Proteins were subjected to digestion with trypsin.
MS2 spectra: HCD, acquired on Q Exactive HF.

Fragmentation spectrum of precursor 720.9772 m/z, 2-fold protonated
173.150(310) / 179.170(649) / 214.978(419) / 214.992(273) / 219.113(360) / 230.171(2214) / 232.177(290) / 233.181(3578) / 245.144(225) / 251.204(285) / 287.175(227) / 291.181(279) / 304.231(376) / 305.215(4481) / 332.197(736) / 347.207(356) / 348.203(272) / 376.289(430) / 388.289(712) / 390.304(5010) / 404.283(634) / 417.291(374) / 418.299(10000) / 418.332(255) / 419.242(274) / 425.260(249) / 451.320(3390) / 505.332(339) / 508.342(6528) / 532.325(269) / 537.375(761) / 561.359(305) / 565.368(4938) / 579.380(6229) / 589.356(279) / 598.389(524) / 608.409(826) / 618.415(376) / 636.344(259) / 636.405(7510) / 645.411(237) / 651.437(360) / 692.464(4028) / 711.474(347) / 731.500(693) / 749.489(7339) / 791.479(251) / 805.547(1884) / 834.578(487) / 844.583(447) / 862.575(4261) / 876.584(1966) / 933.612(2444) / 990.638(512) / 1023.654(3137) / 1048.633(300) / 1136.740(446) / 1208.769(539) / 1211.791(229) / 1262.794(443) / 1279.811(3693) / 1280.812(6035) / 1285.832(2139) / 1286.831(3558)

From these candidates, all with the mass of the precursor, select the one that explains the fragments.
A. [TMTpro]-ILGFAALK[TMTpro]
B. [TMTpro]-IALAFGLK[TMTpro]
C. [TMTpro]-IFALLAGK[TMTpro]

Candidate C, [TMTpro]-IFALLAGK[TMTpro]. Tally of matched b and y ions: 4 for A, 4 for B and 14 for C.

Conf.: 0.99
Peak labels:
ion	m/z
internal FA	219.113
tag ion	305.215
internal FAL	332.197
a_1	390.304
b_1	418.299
y_1	451.320
y_2	508.342
a_2	537.375
b_2	565.368
y_3	579.380
a_3	608.409
b_3	636.405
y_4	692.464
b_4	749.489
y_5	805.547
a_5	834.578
b_5	862.575
y_6	876.584
b_6	933.612
b_7	990.638
y_7	1023.654